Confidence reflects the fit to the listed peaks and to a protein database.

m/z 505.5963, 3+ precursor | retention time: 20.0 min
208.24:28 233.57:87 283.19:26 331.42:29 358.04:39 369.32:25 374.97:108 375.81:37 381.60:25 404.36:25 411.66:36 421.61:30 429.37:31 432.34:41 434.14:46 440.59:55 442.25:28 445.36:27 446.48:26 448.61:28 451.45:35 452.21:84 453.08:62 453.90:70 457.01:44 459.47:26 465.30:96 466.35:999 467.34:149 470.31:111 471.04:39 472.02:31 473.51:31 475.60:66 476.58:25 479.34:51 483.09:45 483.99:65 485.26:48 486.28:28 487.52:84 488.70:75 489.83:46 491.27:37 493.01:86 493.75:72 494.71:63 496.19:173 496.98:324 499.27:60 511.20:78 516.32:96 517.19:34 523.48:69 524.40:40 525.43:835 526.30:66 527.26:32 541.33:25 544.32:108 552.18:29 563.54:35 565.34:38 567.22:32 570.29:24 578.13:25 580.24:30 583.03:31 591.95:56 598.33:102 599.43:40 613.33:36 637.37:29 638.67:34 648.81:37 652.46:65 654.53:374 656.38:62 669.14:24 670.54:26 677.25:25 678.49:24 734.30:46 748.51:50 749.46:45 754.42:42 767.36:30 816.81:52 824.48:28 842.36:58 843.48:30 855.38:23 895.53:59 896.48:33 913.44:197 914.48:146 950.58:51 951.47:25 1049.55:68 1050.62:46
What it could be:
#1 AK(+8.01)PAM(+15.99)PQDSVPSPR(+10.01) [99%]
Molecular formula: C51[13C]12H105N13[15N]6O21S; Matched intensity: 47%; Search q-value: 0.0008; Protein: ATP-citrate synthase (Acly, Q3V117); Position in protein: 470-483; Protein's organism: Mus musculus; Order not fixed by the main ion series: A1-K2, P3-M5, S12-R14
Assigned peaks:
369.32  y3+
466.35  y4+
233.57  y4++
652.46  y6+
767.36  y7+
895.53  y8+
496.98  y9++
654.53  y12++
208.24  b2+
523.48  b5+
748.51  b7+
374.97  b7++
950.58  b9+
1049.55  b10+
525.43  b10++
516.32  b10-H2O++
467.34  y4+ isotope
896.48  y8+ isotope
951.47  b9+ isotope
1050.62  b10+ isotope

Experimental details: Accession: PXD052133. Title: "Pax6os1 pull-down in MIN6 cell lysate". Species of origin: Mus musculus. RNA pull-down to identify proteins binding the lncRNA Pax6os1 in the mouse insulinoma beta cell line MIN6. In vitro transcribed aptamer-tagged Pax6os1 or a control Slc16a1 3' UTR RNA was incubated with heavy or light SILAC-labelled MIN6 lysates respectively, and the eluates were mixed and analysed in two replicate sets. Experimental condition: strain: MIN6; material: cell lysate; treatment: RNA pull-down; bait: Pax6os1 (heavy) mixed with Slc16a1 3' UTR control (light). Digested with trypsin. The fragmentation method was CID, and the measurements were made on Orbitrap Fusion. MS2 resolution: low (0.5 m/z tolerance).